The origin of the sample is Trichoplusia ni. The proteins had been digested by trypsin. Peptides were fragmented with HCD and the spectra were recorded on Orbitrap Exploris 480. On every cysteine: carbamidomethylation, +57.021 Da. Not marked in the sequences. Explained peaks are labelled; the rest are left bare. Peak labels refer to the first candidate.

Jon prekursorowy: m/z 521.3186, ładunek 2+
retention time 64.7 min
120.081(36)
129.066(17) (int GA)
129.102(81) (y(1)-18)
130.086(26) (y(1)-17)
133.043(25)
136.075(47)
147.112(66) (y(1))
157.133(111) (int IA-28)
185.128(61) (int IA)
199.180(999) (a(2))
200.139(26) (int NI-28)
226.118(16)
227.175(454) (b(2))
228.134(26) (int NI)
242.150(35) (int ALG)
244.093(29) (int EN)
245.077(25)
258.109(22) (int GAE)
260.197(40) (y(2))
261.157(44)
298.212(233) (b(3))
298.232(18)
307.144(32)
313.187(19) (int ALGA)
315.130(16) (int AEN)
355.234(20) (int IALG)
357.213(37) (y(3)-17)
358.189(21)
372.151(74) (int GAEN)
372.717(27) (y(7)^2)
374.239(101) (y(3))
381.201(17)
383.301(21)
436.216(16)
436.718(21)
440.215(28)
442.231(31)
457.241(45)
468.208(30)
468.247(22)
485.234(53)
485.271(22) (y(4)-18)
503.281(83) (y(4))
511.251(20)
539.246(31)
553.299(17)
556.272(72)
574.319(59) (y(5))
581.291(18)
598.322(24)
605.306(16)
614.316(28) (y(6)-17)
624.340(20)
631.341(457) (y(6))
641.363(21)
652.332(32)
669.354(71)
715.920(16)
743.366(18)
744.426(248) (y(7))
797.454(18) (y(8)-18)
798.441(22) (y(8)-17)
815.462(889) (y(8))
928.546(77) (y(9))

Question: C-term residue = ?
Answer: K (lysine).

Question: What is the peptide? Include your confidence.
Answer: LIALGAENIK [confident]

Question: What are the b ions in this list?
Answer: b2 and b3.

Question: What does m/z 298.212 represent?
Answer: The ion b(3) accounts for m/z 298.212: the first 3 residues (LIA), charge 1+.

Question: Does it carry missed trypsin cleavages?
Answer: No missed cleavages.